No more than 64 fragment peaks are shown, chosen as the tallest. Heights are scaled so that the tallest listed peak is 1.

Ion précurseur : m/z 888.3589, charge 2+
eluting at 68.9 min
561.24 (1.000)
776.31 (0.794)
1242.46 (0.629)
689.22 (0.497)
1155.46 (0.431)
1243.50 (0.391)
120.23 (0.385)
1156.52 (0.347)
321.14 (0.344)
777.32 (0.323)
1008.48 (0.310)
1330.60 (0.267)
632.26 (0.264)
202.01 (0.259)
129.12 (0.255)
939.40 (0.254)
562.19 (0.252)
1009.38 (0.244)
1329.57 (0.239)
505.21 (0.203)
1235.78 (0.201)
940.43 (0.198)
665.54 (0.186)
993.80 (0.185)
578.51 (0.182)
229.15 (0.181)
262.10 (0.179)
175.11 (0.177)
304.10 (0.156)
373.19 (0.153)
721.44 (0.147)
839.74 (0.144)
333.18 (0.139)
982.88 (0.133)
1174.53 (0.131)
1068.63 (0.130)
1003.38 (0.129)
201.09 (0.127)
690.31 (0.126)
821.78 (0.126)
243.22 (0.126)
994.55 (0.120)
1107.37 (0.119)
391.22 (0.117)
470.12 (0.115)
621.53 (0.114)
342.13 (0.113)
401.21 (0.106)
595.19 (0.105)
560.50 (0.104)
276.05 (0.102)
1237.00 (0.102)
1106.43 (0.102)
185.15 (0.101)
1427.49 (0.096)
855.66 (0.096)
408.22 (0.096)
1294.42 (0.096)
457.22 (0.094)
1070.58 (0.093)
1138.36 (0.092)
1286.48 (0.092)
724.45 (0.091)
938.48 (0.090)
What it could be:
- SGGFSSFS[Phospho]YSGAPMASR (prob. 95%)
Formula: C73H107N20O28PS
Monoisotopic mass: 1774.7022 Da
Share of listed intensity explained: 62%
Cleavages seen: 11 of 16
Precursor neutral mass: 1774.703 Da
Order not shown by the fragments: S1-G3, S5-F7, P13-M14
Assigned peaks: 561.24 (y5); 776.31 (y8); 1242.46 (y12-H3PO4); 689.22 (y7); 1155.46 (y11-H3PO4); 1243.50 (y12-H3PO4 M+1); 120.23 (imm(F)); 1156.52 (y11-H3PO4 M+1); 321.14 (a4); 777.32 (y8 M+1); 1008.48 (y10-H3PO4); 632.26 (y6); 202.01 (b3); 939.40 (y9); 562.19 (y5 M+1); 1009.38 (y10-H3PO4 M+1); 1329.57 (y13-H3PO4); 505.21 (b6-H2O); 262.10 (y2); 175.11 (y1); 333.18 (y3); 690.31 (y7 M+1); 470.12 (y9++); 1106.43 (y10); 1427.49 (y13); 408.22 (a5); 1294.42 (b13-H2O)

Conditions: Sample source (organism): Xenopus laevis. Sample details: material: egg extract; extract: biotinylated H3.3 N-terminal tail peptide pull-down, streptavidin beads. The proteins had been digested by trypsin. Instrument and fragmentation method: Orbitrap Fusion, HCD. Fragments were measured at unit resolution, so match them within 0.5 m/z.